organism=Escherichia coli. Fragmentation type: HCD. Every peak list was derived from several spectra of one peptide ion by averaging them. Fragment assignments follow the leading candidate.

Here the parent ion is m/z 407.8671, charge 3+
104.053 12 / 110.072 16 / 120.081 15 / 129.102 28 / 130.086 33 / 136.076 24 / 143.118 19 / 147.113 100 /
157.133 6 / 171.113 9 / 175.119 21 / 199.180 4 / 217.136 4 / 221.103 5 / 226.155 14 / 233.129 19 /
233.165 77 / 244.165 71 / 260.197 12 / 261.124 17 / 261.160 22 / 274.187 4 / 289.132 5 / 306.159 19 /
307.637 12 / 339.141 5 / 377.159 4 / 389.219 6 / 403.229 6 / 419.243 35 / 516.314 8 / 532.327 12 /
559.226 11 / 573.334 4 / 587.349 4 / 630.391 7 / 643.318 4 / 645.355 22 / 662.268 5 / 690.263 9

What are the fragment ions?
175.119 y1+
306.159 y2+
419.243 y3+
532.327 y4+
339.141 b3+
559.226 b5+
690.263 b6+
289.132 y2-NH3+
662.268 a6+
104.053 Imm-M
110.072 Imm-H
136.076 Imm-Y

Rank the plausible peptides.
1. SNHYGMIIMR, 0.99